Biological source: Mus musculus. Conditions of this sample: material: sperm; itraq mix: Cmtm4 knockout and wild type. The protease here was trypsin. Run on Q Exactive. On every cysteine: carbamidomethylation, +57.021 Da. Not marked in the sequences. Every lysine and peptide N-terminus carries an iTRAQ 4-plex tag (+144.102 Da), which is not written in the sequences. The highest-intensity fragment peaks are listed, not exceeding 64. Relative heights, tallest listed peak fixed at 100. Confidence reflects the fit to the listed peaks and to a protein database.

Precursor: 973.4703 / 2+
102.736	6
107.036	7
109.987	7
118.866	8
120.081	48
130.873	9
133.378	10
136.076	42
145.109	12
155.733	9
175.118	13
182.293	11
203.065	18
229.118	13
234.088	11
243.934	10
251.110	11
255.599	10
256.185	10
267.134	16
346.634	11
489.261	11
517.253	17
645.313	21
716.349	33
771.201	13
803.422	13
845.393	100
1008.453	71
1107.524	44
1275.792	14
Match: WGEAGAEYVVESTGVFT - high, 90%
Mods: only the fixed ones; Formula: C86[13C]3H128N19[15N]O29; Theoretical neutral mass: 1944.9227 Da; Precursor mass error: +1.7 ppm; Bonds covered: 7 of 16; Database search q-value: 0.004; Measured neutral mass: 1944.926 Da
Identified fragments: {"y2 +FT": 267.134, "b3 +WGE": 517.253, "b5 +AG": 645.313, "b6 +A": 716.349, "b7 +E": 845.393, "b8 +Y": 1008.453, "b9 +V": 1107.524, "a3": 489.261, "internal VE": 229.118, "Imm-F": 120.081, "Imm-Y": 136.076, "whole tag": 145.109}